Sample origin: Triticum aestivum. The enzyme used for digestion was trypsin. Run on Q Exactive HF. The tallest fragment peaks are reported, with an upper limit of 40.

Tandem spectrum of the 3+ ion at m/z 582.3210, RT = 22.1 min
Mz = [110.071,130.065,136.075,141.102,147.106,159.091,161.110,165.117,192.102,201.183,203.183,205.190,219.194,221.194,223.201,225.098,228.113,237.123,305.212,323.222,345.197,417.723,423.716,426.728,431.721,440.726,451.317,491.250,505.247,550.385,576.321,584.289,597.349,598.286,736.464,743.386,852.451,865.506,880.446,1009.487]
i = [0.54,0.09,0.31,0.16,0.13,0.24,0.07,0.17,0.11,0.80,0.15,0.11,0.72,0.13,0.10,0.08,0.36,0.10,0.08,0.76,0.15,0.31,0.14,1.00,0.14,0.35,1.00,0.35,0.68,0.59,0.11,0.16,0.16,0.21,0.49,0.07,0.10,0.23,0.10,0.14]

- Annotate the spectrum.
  {"451.317": "y1", "550.385": "y2", "736.464": "y3", "865.506": "y4", "743.386": "b4", "880.446": "b5", "440.726": "b5^2", "1009.487": "b6", "505.247": "b6^2", "598.286": "b7^2", "431.721": "b5-H2O^2", "852.451": "a5", "576.321": "parent-H2O^3", "225.098": "int SH", "110.071": "H immonium", "136.075": "Y immonium", "159.091": "W immonium", "305.212": "cleaved tag"}

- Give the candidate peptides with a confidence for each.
  [iTRAQ8plex]-YTSSHEWVK[iTRAQ8plex]
Match confidence: high
Other possibilities: none found

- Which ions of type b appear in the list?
  b4, b5, b6 and b7.

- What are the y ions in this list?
  y1, y2, y3 and y4.

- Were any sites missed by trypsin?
  Missed cleavages: none.